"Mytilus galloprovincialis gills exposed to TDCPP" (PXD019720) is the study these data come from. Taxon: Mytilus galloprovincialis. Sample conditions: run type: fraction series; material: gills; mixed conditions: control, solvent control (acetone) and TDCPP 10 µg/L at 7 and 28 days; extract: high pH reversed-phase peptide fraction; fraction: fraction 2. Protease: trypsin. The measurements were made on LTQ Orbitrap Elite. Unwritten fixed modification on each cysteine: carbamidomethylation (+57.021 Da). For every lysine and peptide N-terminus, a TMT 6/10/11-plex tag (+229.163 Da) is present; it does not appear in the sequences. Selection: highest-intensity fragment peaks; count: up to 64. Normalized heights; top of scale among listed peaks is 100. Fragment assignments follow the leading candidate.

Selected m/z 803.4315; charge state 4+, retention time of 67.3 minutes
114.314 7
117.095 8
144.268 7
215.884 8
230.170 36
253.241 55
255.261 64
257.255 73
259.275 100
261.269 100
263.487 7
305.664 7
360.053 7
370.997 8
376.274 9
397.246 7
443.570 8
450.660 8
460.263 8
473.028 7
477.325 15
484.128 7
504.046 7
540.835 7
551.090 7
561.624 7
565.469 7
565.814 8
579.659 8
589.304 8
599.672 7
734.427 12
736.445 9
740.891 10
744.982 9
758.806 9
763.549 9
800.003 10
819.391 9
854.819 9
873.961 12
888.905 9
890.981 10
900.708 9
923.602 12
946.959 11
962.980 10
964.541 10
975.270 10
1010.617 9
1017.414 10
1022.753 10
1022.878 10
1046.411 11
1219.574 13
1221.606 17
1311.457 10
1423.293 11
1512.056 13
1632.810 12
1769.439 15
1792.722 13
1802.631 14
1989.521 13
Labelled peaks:
intact tag 230.170
y1 376.274
b2 460.263
y2 477.325
b3 589.304
y4 734.427
b5 819.391
y8 1221.606
b10 1632.810
Candidates:
1. TEETETKEPEKEETQQETK	90%
Molecular formula: C125[13C]16H232N28[15N]4O51; Error: +0.2 ppm; Share of listed intensity explained: 13%; Backbone bonds with an ion: 8 of 18; Protein's organism: Mytilus galloprovincialis; Measured neutral mass: 3209.697 Da; Residues the ladder does not order: T1-E2, T4-E5, T6-E10, E12-Q15, Q16-E17